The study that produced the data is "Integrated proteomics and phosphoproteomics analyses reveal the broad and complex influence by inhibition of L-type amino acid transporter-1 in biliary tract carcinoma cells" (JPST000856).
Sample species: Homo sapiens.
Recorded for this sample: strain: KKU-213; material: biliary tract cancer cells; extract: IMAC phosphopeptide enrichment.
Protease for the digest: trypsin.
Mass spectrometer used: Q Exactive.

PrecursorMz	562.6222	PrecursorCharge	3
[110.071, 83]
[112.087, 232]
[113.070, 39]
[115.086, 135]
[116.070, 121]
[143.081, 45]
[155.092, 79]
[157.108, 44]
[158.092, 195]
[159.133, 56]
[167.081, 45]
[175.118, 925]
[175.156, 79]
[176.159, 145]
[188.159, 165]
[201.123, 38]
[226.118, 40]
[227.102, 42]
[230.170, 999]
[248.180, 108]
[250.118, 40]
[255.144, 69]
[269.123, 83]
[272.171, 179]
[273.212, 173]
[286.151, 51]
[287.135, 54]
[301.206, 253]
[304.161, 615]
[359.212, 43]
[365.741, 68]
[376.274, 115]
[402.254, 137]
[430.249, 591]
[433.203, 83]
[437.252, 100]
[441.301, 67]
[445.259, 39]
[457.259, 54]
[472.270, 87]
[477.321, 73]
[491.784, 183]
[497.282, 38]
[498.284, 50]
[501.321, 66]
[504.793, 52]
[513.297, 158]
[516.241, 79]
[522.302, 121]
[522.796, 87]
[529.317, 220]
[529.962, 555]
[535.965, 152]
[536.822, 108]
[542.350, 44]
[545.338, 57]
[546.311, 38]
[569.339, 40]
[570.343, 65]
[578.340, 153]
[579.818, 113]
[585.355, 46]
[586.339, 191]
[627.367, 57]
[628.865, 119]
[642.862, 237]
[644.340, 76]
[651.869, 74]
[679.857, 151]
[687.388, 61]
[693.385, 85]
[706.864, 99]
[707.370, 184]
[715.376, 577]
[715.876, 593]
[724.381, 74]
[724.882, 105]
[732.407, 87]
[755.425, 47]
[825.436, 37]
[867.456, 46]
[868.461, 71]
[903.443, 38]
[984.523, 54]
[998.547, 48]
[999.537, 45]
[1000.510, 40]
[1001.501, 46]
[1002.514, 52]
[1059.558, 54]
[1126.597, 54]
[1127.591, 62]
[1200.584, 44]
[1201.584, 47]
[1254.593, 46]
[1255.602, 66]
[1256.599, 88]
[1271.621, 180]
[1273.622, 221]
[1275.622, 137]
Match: (tmt)-AEVGEK(tmt)T(ph)EER (prob. 99%)
Elemental formula: C62[13C]8H119N16[15N]2O27P; Explained intensity: 53%; Backbone bonds with an ion: 9 of 9; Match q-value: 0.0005; From protein: Lamina-associated polypeptide 2, isoforms beta/gamma (TMPO, P42167); Order not fixed by the main ion series: none
Marked peaks: {"230.170": "cleaved tag", "175.118": "y1", "304.161": "y2", "430.249": "b2", "715.376": "b5", "529.962": "precursor-H3PO4(3+)", "301.206": "b1", "642.862": "b8-H3PO4(2+)", "112.087": "imm. R-NH3", "529.317": "b3", "158.092": "y1-NH3", "586.339": "b4", "273.212": "a1", "578.340": "b7-H3PO4(2+)", "402.254": "a2", "579.818": "y8-H3PO4(2+)", "536.822": "b6(2+)", "437.252": "y5-H3PO4(2+)", "1256.599": "y8", "433.203": "y3", "516.241": "y4-H3PO4", "644.340": "y9-H3PO4(2+)", "501.321": "a3", "687.388": "a5", "1059.558": "y7-H3PO4", "287.135": "y2-NH3", "286.151": "y2-H2O", "157.108": "y1-H2O"}